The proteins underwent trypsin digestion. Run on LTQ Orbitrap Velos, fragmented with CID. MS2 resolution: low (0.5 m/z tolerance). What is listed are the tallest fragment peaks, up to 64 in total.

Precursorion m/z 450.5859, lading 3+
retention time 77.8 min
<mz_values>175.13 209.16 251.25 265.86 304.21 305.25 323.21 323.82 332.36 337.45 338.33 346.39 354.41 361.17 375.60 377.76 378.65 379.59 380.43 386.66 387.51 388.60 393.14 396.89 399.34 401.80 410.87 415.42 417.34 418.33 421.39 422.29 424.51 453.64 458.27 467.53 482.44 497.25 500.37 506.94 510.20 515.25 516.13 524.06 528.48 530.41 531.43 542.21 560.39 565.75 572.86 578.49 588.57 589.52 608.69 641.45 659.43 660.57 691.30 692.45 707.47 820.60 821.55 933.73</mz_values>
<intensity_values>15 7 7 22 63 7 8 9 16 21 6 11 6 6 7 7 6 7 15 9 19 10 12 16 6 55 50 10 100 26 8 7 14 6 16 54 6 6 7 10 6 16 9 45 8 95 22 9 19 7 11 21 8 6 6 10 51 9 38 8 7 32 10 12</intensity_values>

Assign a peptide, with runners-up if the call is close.
LHEPTIELLER
Conf.: 0.99
Other possibilities: -

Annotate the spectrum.
y1 175.13, y3^2+ 209.16, b2 251.25, y4^2+ 265.86, y2 304.21, b6-H2O^2+ 337.45, b6^2+ 346.39, b3 380.43, y6^2+ 386.66, y3-H2O 399.34, b7-H2O^2+ 401.80, b7^2+ 410.87, y3 417.34, y3 isotope 418.33, b8-H2O^2+ 458.27, b8^2+ 467.53, b9^2+ 524.06, y4 530.41, y4 isotope 531.43, b5-H2O 560.39, b5 578.49, b10^2+ 588.57, y5 659.43, y5 isotope 660.57, b6 691.30, b6 isotope 692.45, b7 820.60, b7 isotope 821.55, b8 933.73

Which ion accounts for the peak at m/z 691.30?
The peak at m/z 691.30 is the ion b6, which here means the first 6 residues (LHEPTI), charge 1+.

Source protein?
ATP phosphoribosyltransferase (hisG, A0A8T5CNS3), residues 11 to 21.